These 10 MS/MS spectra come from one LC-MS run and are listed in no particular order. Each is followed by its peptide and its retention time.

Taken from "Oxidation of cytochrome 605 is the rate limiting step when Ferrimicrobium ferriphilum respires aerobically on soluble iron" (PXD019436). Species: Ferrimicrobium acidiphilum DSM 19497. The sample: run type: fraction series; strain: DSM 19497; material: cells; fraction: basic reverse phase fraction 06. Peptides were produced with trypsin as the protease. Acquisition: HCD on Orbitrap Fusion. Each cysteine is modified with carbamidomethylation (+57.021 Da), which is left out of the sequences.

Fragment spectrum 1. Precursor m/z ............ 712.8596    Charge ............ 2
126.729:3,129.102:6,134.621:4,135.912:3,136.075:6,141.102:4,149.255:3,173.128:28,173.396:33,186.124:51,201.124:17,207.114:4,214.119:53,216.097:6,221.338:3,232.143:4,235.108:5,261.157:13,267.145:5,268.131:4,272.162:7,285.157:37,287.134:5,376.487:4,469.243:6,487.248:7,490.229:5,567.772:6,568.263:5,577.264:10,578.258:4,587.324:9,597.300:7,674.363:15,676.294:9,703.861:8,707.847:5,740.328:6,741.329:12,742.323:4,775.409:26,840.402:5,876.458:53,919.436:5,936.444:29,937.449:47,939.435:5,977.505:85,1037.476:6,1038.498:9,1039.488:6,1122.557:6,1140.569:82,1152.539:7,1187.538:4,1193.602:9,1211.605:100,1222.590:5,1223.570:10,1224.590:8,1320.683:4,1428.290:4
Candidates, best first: {"NVAYTTTSNQLGR": 0.99}
Fragment ions: immonium Y = 136.075, a2 = 186.124, internal-AY-CO = 207.114, b2 = 214.119, y2 = 232.143, internal-AY = 235.108, b3-H2O = 267.145, b3-NH3 = 268.131, b3 = 285.157, y5 = 587.324, y11-H2O^2+ = 597.300, y6 = 674.363, precursor-H2O^2+ = 703.861, y7 = 775.409, y8 = 876.458, y9 = 977.505, y10-H2O = 1122.557, y10 = 1140.569, y11 = 1211.605
RT (min): 22.9

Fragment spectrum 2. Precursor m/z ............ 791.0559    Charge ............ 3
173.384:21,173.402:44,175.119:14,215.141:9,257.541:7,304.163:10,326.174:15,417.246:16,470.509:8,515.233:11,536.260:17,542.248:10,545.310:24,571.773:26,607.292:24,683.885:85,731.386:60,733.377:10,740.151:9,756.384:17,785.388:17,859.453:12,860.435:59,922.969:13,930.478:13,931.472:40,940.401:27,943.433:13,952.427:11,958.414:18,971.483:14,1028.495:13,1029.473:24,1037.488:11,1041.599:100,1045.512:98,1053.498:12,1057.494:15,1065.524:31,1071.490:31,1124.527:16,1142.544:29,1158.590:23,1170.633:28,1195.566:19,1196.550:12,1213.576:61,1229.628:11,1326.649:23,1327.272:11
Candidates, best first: {"ELADDREELAALNAQ(+0.98)WQLER": 0.98}
Fragment ions: y1 = 175.119, a2 = 215.141, y2 = 304.163, y3 = 417.246, b9^2+ = 536.260, y4 = 545.310, b10^2+ = 571.773, b11^2+ = 607.292, y5 = 731.386, b14^2+ = 756.384, precursor-NH3^3+ = 785.388, y6 = 860.435, y7 = 931.472, b8-H2O = 940.401, b8 = 958.414, y8-NH3 = 1028.495, y8 = 1045.512, b9-H2O = 1053.498, b9 = 1071.490, b10-H2O = 1124.527, b10 = 1142.544, y9 = 1158.590, b11-H2O = 1195.566, b11-NH3 = 1196.550, b11 = 1213.576, y10 = 1229.628, b12 = 1326.649
RT (min): 38.6

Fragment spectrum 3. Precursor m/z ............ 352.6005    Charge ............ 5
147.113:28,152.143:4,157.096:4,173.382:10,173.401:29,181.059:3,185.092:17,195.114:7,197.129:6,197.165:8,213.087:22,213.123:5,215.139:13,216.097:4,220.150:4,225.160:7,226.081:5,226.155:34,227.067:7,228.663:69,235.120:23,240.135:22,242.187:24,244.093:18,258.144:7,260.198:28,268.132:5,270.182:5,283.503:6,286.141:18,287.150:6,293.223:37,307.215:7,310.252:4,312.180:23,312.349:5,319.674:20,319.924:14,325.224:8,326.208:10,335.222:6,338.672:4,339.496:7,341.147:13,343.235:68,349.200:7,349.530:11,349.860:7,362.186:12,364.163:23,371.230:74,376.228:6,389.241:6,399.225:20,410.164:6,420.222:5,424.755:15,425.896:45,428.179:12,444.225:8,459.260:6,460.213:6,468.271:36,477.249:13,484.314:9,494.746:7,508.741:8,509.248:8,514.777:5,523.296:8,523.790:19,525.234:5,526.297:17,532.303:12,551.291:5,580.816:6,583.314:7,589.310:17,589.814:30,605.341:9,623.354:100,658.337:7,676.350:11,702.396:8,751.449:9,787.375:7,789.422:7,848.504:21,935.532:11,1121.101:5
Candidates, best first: {"LKELPDQSPKPHEIK": 0.99}
Fragment ions: y1 = 147.113, internal-SP = 185.092, internal-PD = 213.087, internal-QS = 216.097, b2-NH3 = 225.160, internal-PK = 226.155, internal-PH = 235.120, internal-KE-H2O = 240.135, b2 = 242.187, internal-DQ = 244.093, internal-KE = 258.144, y2 = 260.198, y7^3+ = 283.503, y5^2+ = 312.180, internal-PDQ = 341.147, a3 = 343.235, precursor-NH3^5+ = 349.200, internal-PHE = 364.163, b3 = 371.230, y6^2+ = 376.228, y3 = 389.241, y7^2+ = 424.755, y11^3+ = 425.896, internal-PDQS = 428.179, y8^2+ = 468.271, internal-PHEI = 477.249, b4 = 484.314, y9-H2O^2+ = 523.296, y9-NH3^2+ = 523.790, internal-PDQSP = 525.234, y4 = 526.297, y9^2+ = 532.303, internal-PKPHE = 589.310, y10^2+ = 589.814, y5-H2O = 605.341, y5 = 623.354, internal-PKPHEI = 702.396, y6 = 751.449, y7 = 848.504, y8 = 935.532
RT (min): 19.5

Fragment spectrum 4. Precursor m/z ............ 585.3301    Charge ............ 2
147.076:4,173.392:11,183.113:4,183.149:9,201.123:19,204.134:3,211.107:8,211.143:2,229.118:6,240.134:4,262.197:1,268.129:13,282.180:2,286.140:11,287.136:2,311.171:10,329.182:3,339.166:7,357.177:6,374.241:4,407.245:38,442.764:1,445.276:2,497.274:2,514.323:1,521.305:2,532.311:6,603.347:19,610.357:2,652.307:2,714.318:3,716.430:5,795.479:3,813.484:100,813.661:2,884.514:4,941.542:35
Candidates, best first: {"EVGAPIASAGIGK": 0.99}
Fragment ions: internal-PI-CO = 183.149, a2 = 201.123, y2 = 204.134, b2-H2O = 211.107, internal-PI = 211.143, b2 = 229.118, b3-H2O = 268.129, internal-API = 282.180, b3 = 286.140, internal-ASAG = 287.136, a4 = 329.182, b4-H2O = 339.166, b4 = 357.177, y4 = 374.241, y9^2+ = 407.245, y10^2+ = 442.764, y5 = 445.276, internal-PIASAG = 497.274, y6 = 532.311, y7 = 603.347, y8 = 716.430, y9-H2O = 795.479, y9 = 813.484, y10 = 884.514, y11 = 941.542
RT (min): 26.0

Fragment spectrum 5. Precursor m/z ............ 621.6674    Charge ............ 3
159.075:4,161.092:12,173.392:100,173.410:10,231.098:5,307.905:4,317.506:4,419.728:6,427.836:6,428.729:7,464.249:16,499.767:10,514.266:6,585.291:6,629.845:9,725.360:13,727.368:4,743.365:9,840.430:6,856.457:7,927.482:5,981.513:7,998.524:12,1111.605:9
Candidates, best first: {"SALQNAASIAALFLTTEAA": 0.99}
Fragment ions: b2 = 159.075, y2 = 161.092, b5 = 514.266, b6 = 585.291, b8-H2O = 725.360, b8 = 743.365, b9 = 856.457, b10 = 927.482, b11-NH3 = 981.513, b11 = 998.524, b12 = 1111.605
RT (min): 56.9

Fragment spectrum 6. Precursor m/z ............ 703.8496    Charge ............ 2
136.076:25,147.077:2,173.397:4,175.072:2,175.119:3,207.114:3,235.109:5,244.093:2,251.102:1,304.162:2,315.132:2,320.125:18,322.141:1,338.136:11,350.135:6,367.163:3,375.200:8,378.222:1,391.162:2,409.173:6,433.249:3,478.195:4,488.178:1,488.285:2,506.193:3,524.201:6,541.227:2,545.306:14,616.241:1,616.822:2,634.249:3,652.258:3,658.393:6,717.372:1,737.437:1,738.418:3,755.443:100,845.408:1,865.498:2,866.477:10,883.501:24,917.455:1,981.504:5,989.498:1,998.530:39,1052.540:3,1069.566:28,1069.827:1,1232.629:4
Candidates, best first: {"SSYADQPLGLAER": 0.99}
Fragment ions: immonium Y = 136.076, a2 = 147.077, b2 = 175.072, y1 = 175.119, internal-YA-CO = 207.114, internal-YA = 235.109, internal-DQ = 244.093, internal-SY = 251.102, y2 = 304.162, internal-ADQ = 315.132, b3-H2O = 320.125, internal-SYA = 322.141, b3 = 338.136, internal-YAD = 350.135, y3 = 375.200, y7^2+ = 378.222, b4-H2O = 391.162, b4 = 409.173, y8-H2O^2+ = 433.249, internal-YADQ = 478.195, y4 = 488.285, b5-H2O = 506.193, b5 = 524.201, y5 = 545.306, y11^2+ = 616.822, b6-H2O = 634.249, b6 = 652.258, y6 = 658.393, y7-H2O = 737.437, y7-NH3 = 738.418, y7 = 755.443, y8-H2O = 865.498, y8-NH3 = 866.477, y8 = 883.501, y9-NH3 = 981.504, y9 = 998.530, y10-NH3 = 1052.540, y10 = 1069.566, y11 = 1232.629
RT (min): 29.0

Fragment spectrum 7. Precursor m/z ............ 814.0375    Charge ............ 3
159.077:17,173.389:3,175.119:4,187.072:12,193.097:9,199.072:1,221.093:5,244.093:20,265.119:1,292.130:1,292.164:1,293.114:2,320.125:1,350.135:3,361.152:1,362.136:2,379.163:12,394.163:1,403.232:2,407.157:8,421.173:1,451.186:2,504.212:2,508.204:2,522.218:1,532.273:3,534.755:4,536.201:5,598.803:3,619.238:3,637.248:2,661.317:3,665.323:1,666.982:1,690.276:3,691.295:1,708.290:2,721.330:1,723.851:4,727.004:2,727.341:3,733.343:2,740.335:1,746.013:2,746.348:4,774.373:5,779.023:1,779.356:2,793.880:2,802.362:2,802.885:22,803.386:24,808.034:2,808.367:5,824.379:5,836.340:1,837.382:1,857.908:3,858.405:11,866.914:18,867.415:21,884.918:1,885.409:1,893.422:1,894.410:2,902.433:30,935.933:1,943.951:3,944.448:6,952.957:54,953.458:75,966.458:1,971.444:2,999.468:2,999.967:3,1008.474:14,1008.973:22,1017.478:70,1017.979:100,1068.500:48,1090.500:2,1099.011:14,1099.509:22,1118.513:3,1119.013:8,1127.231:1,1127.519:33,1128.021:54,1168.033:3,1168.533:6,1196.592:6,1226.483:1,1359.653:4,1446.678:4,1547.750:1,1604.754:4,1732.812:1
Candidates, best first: {"DAGYQ(+0.98)TAQGTSYKPFYEELDR": 0.99}
Fragment ions: a2 = 159.077, y1 = 175.119, b2 = 187.072, internal-GY-CO = 193.097, internal-GY = 221.093, b3 = 244.093, internal-YQ(+0.98)-CO = 265.119, internal-AGY = 292.130, internal-YK = 292.164, internal-YQ(+0.98) = 293.114, internal-GYQ(+0.98) = 350.135, a4 = 379.163, internal-YQ(+0.98)T = 394.163, y3 = 403.232, b4 = 407.157, internal-AGYQ(+0.98) = 421.173, internal-GYQ(+0.98)T = 451.186, a5 = 508.204, y4 = 532.273, y8^2+ = 534.755, b5 = 536.201, y9^2+ = 598.803, b6-H2O = 619.238, b6 = 637.248, y5 = 661.317, b7-H2O = 690.276, b7 = 708.290, y11^2+ = 723.851, y12^2+ = 774.373, y13-H2O^2+ = 793.880, y13^2+ = 802.885, y13^2+ 13C = 803.386, precursor-H2O^3+ = 808.034, precursor-NH3^3+ = 808.367, y6 = 824.379, b8 = 836.340, y14-H2O^2+ = 857.908, y14-NH3^2+ = 858.405, y14^2+ = 866.914, y14^2+ 13C = 867.415, y15-H2O^2+ = 893.422, y15^2+ = 902.433, y16-H2O^2+ = 943.951, y16-NH3^2+ = 944.448, y16^2+ = 952.957, y16^2+ 13C = 953.458, y7 = 971.444, y17-H2O^2+ = 1008.474, y17-NH3^2+ = 1008.973, y17^2+ = 1017.478, y17^2+ 13C = 1017.979, y8 = 1068.500, y18-NH3^2+ = 1090.500, y18^2+ = 1099.011, y18^2+ 13C = 1099.509, y19-H2O^2+ = 1118.513, y19-NH3^2+ = 1119.013, y19^2+ = 1127.519, y19^2+ 13C = 1128.021, y9 = 1196.592, y10 = 1359.653, y12 = 1547.750, y13 = 1604.754, y14 = 1732.812
RT (min): 33.5

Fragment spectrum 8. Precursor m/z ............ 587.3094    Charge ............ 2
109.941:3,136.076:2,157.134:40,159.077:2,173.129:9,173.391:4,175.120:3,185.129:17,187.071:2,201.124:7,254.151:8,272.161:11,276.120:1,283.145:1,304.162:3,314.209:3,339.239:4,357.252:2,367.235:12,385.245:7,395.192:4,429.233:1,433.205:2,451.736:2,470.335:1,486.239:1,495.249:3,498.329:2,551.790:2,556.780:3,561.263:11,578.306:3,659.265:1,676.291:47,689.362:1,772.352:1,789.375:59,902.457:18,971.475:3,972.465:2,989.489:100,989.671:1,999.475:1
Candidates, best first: {"AISLLDQQ(+0.98)ER": 0.95}
Fragment ions: a2 = 157.134, internal-IS-CO = 173.129, y1 = 175.120, b2 = 185.129, internal-IS = 201.124, b3-H2O = 254.151, b3 = 272.161, y2 = 304.162, internal-ISL = 314.209, a4 = 357.252, b4-H2O = 367.235, b4 = 385.245, y6^2+ = 395.192, internal-SLLD = 429.233, y3 = 433.205, y7^2+ = 451.736, a5 = 470.335, y8-H2O^2+ = 486.239, y8^2+ = 495.249, b5 = 498.329, y9^2+ = 551.790, y4 = 561.263, precursor-H2O^2+ = 578.306, y5-NH3 = 659.265, y5 = 676.291, y6-NH3 = 772.352, y6 = 789.375, y7 = 902.457, y8-H2O = 971.475, y8-NH3 = 972.465, y8 = 989.489
RT (min): 29.0

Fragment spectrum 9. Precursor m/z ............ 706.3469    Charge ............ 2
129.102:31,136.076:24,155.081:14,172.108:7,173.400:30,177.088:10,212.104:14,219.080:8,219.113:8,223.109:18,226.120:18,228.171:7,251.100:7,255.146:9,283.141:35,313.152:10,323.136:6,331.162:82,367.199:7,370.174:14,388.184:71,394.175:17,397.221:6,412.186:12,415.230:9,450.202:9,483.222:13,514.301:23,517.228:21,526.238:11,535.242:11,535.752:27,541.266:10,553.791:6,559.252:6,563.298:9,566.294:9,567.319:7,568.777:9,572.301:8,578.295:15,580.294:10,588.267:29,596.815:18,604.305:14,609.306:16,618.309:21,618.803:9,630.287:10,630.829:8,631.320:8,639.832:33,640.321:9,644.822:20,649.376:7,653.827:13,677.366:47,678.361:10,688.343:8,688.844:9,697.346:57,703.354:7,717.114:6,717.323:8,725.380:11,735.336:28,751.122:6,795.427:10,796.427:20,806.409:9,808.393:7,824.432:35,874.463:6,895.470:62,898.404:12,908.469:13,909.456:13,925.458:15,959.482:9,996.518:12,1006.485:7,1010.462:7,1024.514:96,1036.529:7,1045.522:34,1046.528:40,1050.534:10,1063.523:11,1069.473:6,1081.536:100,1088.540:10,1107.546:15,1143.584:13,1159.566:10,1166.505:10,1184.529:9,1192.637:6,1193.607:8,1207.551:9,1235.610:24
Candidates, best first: {"VKGGTAYFAEGPGAS": 0.99}
Fragment ions: immonium Y = 136.076, internal-GP = 155.081, y2 = 177.088, internal-GPG = 212.104, internal-FA = 219.113, internal-PGA = 226.120, b2 = 228.171, internal-GPGA = 283.141, y4-H2O = 313.152, y4 = 331.162, y5-H2O = 370.174, y5 = 388.184, b6 = 514.301, y6 = 517.228, b11^2+ = 541.266, y7 = 588.267, b13-H2O^2+ = 609.306, b13^2+ = 618.309, b14-H2O^2+ = 644.822, b14^2+ = 653.827, b7 = 677.366, precursor-H2O^2+ = 697.346, y8-H2O = 717.323, y8 = 735.336, b8 = 824.432, b9 = 895.470, y9 = 898.404, a10 = 996.518, b10 = 1024.514, b11-H2O = 1063.523, b11 = 1081.536, y13-H2O = 1166.505, y13 = 1184.529, b13 = 1235.610
RT (min): 25.8

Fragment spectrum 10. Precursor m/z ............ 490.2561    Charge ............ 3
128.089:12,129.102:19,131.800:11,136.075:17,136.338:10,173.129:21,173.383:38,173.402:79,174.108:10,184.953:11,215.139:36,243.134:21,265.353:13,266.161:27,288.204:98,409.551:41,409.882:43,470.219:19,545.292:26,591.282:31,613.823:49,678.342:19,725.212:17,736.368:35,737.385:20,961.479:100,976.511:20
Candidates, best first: {"LEHKPQGFQ(+0.98)DLR": 0.90}
Fragment ions: a2 = 215.139, b2 = 243.134, internal-HK = 266.161, y2 = 288.204, y10^3+ = 409.551, y10^3+ 13C = 409.882, y9^2+ = 545.292, b10^2+ = 591.282, y10^2+ = 613.823, y11^2+ = 678.342, y6 = 736.368, y8 = 961.479
RT (min): 22.0